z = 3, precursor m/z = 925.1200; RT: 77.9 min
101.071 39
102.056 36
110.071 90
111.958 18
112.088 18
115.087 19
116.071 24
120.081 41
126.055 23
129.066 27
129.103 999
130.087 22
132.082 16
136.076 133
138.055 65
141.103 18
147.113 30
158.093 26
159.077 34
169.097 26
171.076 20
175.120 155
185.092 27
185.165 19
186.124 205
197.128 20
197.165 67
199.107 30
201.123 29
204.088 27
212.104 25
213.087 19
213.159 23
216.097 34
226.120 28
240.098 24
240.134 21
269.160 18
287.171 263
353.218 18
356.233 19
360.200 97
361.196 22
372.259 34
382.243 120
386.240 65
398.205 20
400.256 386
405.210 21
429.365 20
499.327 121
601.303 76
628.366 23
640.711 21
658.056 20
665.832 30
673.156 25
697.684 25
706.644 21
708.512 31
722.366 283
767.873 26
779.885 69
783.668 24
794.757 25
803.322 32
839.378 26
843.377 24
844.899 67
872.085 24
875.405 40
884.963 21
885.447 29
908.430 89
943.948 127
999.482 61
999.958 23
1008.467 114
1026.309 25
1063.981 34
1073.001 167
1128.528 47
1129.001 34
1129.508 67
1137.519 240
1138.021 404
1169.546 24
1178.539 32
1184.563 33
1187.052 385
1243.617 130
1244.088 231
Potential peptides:
* TGKIVEEEAQEDLEGLRGSQNEGAGR isolated at M+1	very likely, 90%
Modified residues: none; Calculated monoisotopic mass: 2771.3322 Da; Protein match: Apolipoprotein B receptor (APOBR, Q0VD83); Observed mass: 2772.338 Da (M+1 peak)
Matched peaks: 101.071 imm(Q), 102.056 imm(E), 112.088 imm(R-NH3), 129.066 int(GA), 158.093 y1-NH3, 159.077 b2, 175.120 y1, 185.165 int(IV-CO), 186.124 int(GK), 213.159 int(IV), 216.097 int(SQ), 269.160 b3-H2O, 287.171 b3, 360.200 y4, 372.259 a4, 382.243 b4-H2O, 400.256 b4, 499.327 b5, 601.303 y12^2, 628.366 b6, 665.832 y13^2, 722.366 y14^2, 779.885 y15^2, 875.405 y9, 908.430 y17^2, 943.948 y18^2, 999.482 y19-H2O^2, 999.958 y19-NH3^2, 1008.467 y19^2, 1063.981 y20-H2O^2, 1073.001 y20^2, 1128.528 y21-H2O^2, 1129.001 y21-NH3^2, 1129.508 y21-NH3^2 M+1, 1137.519 y21^2, 1138.021 y21^2 M+1, 1178.539 y22-NH3^2, 1184.563 y12-NH3, 1187.052 y22^2

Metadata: Sample from Homo sapiens. Sample details: material: peripheral blood mononuclear cells; treatment: untreated control; extract: cytoplasmic proteins; method: LC-MS/MS, Q Exactive. Digestion: trypsin. Fragmentation mode: HCD.